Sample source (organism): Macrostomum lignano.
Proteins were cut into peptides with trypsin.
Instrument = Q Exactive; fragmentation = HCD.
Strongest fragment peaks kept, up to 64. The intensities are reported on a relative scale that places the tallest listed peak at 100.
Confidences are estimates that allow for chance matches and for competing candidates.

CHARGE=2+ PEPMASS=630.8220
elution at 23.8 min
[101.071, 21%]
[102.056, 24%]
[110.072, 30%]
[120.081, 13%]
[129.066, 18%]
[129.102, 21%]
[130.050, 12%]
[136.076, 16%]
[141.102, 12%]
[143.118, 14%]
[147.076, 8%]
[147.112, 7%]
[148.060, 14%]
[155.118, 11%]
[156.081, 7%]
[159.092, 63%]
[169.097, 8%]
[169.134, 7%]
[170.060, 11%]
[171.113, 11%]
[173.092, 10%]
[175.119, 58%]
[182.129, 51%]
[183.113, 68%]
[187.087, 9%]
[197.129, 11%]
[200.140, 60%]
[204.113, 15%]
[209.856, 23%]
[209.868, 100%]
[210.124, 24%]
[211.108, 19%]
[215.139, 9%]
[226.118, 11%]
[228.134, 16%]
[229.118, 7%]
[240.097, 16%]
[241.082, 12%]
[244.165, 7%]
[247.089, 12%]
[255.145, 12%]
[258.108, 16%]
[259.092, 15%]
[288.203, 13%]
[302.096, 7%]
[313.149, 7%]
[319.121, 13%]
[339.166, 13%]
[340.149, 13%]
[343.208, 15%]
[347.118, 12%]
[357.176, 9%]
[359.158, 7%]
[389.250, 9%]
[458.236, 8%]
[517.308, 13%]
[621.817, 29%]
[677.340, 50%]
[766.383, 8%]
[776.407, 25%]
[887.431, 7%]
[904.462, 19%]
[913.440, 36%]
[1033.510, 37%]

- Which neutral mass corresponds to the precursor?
  (m/z − 1.00728) × 2 = 1259.629 Da.

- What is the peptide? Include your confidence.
  QVEQVC(cam)QTIR [99%]

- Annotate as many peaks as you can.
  [(101.071, "a1+"), (102.056, "Imm-E"), (175.119, "y1+"), (200.140, "a2+"), (210.124, "b2-H2O+"), (211.108, "b2-NH3+"), (228.134, "b2+"), (288.203, "y2+"), (339.166, "b3-H2O+"), (340.149, "b3-NH3+"), (357.176, "b3+"), (389.250, "y3+"), (517.308, "y4+"), (621.817, "prec-H2O++"), (677.340, "y5+"), (776.407, "y6+"), (887.431, "y7-NH3+"), (904.462, "y7+"), (1033.510, "y8+")]

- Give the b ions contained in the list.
  b2 and b3.

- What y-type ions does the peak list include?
  y1, y2, y3, y4, y5, y6, y7 and y8.

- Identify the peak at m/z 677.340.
  m/z 677.340: y5+, the last 5 residues (CQTIR), charge 1+.